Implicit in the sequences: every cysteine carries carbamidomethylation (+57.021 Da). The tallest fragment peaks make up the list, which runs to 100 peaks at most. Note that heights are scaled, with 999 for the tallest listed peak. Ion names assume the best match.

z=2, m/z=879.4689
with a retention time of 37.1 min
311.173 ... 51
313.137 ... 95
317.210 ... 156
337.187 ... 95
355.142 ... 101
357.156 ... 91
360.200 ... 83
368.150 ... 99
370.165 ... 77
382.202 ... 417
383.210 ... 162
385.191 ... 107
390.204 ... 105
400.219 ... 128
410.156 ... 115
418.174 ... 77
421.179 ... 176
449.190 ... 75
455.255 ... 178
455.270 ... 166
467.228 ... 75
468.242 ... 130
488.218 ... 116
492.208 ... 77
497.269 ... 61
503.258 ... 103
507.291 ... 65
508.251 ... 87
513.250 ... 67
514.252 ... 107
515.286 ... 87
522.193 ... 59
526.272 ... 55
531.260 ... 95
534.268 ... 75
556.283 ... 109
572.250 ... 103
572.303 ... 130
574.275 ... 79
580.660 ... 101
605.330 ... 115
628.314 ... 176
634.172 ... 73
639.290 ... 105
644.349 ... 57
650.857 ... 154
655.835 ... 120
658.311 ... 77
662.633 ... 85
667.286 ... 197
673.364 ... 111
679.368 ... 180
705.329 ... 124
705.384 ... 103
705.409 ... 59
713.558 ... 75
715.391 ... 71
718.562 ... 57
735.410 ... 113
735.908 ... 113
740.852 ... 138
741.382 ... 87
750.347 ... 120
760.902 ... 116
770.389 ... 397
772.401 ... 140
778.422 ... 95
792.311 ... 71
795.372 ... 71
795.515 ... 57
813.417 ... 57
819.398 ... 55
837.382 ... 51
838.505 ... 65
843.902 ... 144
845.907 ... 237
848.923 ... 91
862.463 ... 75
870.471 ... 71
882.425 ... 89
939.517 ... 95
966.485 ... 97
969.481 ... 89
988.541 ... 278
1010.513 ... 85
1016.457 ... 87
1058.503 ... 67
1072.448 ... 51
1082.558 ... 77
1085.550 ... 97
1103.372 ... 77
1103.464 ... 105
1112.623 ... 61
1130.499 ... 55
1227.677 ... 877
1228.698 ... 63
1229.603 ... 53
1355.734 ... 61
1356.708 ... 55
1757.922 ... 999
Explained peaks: 988.54 is y(9) | 1227.68 is y(12) | 1355.73 is y(14) | 778.42 is y(16)++ | 531.26 is b(6) | 628.31 is b(7) | 770.39 is b(9) | 1112.62 is y(11)-H2O | 605.33 is y(12)-H2O++ | 385.19 is b(4)-H2O | 513.25 is b(6)-H2O | 870.47 is prec-H2O++ | 1757.92 is prec | 311.17 is APAA internal | 337.19 is PAAP internal
Possible identities:
- AMSLGAPAAPVSPQYGLK | 80%
- something else | 20%
Precursor neutral mass: 1756.923 Da

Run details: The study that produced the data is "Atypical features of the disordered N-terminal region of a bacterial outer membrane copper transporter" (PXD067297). Source species: Caulobacter vibrioides NA1000. Experimental condition: strain: NA1000; medium: PYE. Digestion was done with trypsin. Spectra were acquired on timsTOF Pro.